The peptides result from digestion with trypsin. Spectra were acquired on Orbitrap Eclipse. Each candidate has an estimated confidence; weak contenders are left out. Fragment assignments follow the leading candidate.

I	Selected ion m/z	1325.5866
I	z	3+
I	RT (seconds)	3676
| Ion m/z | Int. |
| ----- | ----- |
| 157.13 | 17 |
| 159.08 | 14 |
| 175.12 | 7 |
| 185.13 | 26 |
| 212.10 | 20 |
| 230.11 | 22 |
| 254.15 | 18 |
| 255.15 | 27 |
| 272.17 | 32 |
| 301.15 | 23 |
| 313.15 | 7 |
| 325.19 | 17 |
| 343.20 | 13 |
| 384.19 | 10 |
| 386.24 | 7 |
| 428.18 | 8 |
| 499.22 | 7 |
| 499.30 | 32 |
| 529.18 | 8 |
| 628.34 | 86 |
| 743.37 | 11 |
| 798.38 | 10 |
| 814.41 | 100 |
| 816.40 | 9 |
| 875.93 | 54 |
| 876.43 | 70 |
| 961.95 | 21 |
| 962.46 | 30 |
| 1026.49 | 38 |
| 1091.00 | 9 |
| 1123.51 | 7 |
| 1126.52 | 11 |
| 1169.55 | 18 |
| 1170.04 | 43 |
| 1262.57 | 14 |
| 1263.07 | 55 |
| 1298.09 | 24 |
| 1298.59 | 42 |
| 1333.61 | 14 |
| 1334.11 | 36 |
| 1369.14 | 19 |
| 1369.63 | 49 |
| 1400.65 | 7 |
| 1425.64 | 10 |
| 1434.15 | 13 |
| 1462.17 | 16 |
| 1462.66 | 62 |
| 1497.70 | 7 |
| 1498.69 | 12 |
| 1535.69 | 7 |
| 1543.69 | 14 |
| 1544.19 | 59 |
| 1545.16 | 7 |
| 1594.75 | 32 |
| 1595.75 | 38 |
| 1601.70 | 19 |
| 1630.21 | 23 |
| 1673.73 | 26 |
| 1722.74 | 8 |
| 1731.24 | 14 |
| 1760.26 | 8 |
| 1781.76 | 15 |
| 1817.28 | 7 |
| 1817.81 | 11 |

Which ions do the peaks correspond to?
y_8 (814.41); y_6 (628.34); y_16++ isotope (876.43); y_16++ (875.93); y_27++ isotope (1369.63); y_22++ isotope (1170.04); y_25++ isotope (1298.59); y_15 isotope (1595.75); y_10 (1026.49); y_26++ isotope (1334.11); y_2 (272.17); y_5 (499.30); y_15 (1594.75); y_18++ isotope (962.46); y_2-NH3 (255.15); b_2 (185.13); y_25++ (1298.09); int(ASAA) (301.15); int(ASA) (230.11); y_18++ (961.95); int(NP) (212.10); y_27++ (1369.14); y_22++ (1169.55); b_3-H2O (254.15); a_2 (157.13); b_4-H2O (325.19); y_29++ (1462.17); y_24++ (1262.57); y_30++ (1543.69); y_26++ (1333.61); int(AS) (159.08); b_4 (343.20); y_14 isotope (1498.69); y_7 (743.37); y_1 (175.12); y_14 (1497.70); y_13 (1400.65); y_11-NH3 (1123.51)

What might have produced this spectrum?
IASAATDSGDYGEAAAGESAQEGDRPPPYNPDADEAGVPR, 0.99

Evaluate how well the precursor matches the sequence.
Calculated m/z 1325.5898 implies an error of -2.4 ppm.